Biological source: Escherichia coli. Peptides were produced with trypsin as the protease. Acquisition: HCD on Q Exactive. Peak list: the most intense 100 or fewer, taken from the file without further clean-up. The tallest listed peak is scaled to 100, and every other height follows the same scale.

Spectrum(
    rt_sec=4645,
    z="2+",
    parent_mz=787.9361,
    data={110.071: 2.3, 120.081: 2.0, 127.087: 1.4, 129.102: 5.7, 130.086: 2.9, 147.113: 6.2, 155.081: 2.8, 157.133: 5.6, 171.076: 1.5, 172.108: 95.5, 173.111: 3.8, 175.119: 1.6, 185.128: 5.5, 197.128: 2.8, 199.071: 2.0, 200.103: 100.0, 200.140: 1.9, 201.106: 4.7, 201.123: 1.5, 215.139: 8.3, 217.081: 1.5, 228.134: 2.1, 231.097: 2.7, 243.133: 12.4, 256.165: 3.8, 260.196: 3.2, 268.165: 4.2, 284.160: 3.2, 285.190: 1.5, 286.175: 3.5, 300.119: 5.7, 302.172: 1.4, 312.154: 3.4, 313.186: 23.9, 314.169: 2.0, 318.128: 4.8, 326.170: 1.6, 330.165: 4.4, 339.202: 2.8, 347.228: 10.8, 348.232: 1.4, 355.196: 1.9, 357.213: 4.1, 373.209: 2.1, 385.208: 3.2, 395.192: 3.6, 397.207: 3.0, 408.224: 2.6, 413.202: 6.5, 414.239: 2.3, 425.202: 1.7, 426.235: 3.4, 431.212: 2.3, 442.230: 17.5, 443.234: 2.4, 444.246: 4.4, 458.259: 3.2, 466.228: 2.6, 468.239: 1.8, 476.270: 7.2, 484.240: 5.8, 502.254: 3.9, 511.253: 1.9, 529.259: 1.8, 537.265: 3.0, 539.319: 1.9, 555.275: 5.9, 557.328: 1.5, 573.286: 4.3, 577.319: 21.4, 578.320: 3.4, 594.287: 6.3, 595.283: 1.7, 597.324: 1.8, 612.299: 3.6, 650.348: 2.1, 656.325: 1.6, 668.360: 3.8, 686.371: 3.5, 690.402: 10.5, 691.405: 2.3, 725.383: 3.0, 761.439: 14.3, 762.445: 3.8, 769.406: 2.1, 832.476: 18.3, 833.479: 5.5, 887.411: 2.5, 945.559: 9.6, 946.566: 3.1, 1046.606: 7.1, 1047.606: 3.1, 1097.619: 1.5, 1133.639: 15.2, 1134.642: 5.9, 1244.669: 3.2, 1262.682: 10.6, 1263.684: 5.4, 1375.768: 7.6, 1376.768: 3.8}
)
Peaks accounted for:
ion	m/z
b2	200.103
a2	172.108
b3	313.186
y5	577.319
y8	832.476
b4	442.230
y11	1133.639
y7	761.439
int LE	243.133
y3	347.228
y12	1262.682
y6	690.402
y9	945.559
int TL	215.139
y13	1375.768
y4	476.270
y10	1046.606
y1	147.113
y11 M+1	1134.642
y1-H2O	129.102
int EST-H2O	300.119
int AL-CO	157.133
y8 M+1	833.479
int AL	185.128
y12 M+1	1263.684
int EST	318.128
b2 M+1	201.106
int LES	330.165
int TLA-H2O	268.165
int TLAA	357.213
int LAA	256.165
y13 M+1	1376.768
a2 M+1	173.111
y7 M+1	762.445
b6-H2O	612.299
int TLA	286.175
int LES-H2O	312.154
y5 M+1	578.320
y4-H2O	458.259
y2	260.196
y12-H2O	1244.669
int STL-H2O	284.160
y9 M+1	946.566
y10 M+1	1047.606
b7-H2O	725.383
y1-NH3	130.086
int TL-H2O	197.128
int TE	231.097
y8-NH3^2	408.224
b4 M+1	443.234
y6 M+1	691.405
int LEST	431.212
int STLA	373.209
int ALE	314.169
int ES-H2O	199.071
b5-H2O	511.253
b5	529.259
a3	285.190
int ES	217.081
int SL	201.123
y3 M+1	348.232
int STL	302.172
Assignment: [+57.0215]-AALESTLAAITESLK
Confidence: 70%
Observed mass: 1573.858 Da